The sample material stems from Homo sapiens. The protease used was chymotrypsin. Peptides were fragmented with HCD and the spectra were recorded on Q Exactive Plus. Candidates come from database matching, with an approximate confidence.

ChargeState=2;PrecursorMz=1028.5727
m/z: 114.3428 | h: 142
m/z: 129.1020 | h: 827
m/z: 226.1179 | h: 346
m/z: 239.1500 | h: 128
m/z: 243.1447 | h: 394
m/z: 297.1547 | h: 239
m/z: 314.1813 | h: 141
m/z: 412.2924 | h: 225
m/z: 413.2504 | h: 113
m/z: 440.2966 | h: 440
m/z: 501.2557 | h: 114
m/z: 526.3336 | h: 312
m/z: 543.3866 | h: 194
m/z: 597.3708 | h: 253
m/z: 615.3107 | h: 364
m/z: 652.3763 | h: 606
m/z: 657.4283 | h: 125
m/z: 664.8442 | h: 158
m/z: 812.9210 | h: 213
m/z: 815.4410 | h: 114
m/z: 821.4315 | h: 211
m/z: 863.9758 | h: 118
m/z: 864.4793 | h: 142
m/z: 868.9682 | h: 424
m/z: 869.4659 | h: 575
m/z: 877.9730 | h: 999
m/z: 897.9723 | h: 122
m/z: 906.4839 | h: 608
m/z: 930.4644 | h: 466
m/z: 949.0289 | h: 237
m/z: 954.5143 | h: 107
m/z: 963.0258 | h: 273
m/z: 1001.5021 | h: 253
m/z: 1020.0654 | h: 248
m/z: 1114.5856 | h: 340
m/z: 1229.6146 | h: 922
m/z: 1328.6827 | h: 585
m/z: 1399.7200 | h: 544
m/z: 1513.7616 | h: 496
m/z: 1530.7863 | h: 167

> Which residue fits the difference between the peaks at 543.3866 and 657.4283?
The residue mass of asparagine (N) is 114.0429, which matches the gap of 114.0417.

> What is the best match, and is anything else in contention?
VRLAPDYDALDVANKIGII
ID confidence: very strong, 99%

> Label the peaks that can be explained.
239.15 b2-NH3; 243.14 int(NK); 314.18 int(ANK); 412.29 int(KIGI); 413.25 int(VANK); 440.30 b4; 501.26 b9^2; 543.39 y5; 615.31 b11^2; 652.38 b6; 657.43 y6; 664.84 b12^2; 812.92 b15-NH3^2; 815.44 b7; 821.43 b15^2; 868.97 b16-H2O^2; 869.47 b16-NH3^2; 877.97 b16^2; 897.97 b17-NH3^2; 906.48 b17^2; 930.46 b8; 954.51 b18-NH3^2; 963.03 b18^2; 1001.50 b9; 1020.07 parent-NH3^2; 1114.59 b10; 1229.61 b11; 1328.68 b12; 1399.72 b13; 1513.76 b14

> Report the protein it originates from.
Large ribosomal subunit protein uL23 (RPL23A, P62750), residues 138 to 156.

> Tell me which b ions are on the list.
b4, b6, b7, b8, b9, b10, b11, b12, b13, b14, b15, b16, b17 and b18.

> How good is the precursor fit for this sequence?
Calculated m/z 1028.5755 implies an error of -2.7 ppm.

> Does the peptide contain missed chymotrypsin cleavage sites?
Yes, 3: after L3, Y7 and L10.